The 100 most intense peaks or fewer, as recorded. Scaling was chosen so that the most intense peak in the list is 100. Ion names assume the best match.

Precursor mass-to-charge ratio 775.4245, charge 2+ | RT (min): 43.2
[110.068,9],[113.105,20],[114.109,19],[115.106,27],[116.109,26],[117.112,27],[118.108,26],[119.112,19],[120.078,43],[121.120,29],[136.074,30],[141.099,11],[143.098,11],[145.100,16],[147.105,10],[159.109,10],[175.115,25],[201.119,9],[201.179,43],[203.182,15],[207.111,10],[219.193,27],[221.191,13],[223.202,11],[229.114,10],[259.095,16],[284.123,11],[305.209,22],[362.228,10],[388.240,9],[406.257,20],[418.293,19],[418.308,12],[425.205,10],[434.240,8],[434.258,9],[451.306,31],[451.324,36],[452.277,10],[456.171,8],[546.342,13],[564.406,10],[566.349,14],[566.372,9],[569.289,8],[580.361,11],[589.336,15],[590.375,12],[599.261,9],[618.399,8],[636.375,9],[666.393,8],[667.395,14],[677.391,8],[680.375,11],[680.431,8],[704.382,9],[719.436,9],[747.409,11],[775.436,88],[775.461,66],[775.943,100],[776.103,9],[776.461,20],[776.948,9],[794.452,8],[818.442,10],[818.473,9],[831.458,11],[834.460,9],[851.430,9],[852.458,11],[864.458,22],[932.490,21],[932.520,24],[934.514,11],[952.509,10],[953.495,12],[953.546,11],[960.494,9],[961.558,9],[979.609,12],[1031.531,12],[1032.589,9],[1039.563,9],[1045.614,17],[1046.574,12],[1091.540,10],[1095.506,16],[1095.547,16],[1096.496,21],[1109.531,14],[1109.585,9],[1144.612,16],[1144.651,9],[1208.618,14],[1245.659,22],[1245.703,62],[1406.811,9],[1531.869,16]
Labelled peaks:
175.115,y(1) +R
589.336,y(5)
831.458,y(7) +LE
960.494,y(8) +E
1031.531,y(9) +A
1144.612,y(10) +I
406.257,b(1) +[iTRAQ8plex]-T
590.375,b(3) +IA
719.436,b(4) +E
961.558,b(6) +LE
1032.589,b(7) +A
775.436,prec 2+
305.209,tag ion
113.105,reporter
114.109,reporter
115.106,reporter
116.109,reporter
117.112,reporter
118.108,reporter
119.112,reporter
121.120,reporter
775.943,prec 2+ isotope
Match: [iTRAQ8plex]-TIAELEAELTR (90%)
Modified residues: an iTRAQ 8-plex tag on the N-terminus
Measured neutral mass: 1548.834 Da

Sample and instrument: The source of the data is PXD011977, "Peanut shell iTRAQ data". Sample organism: Arachis hypogaea. Conditions of this sample: run type: fraction series; material: shell; extract: high-pH reversed-phase peptide fraction; itraq channels: mixed treatment conditions. Proteins were cut into peptides with trypsin. Note that the instrument was TripleTOF 5600.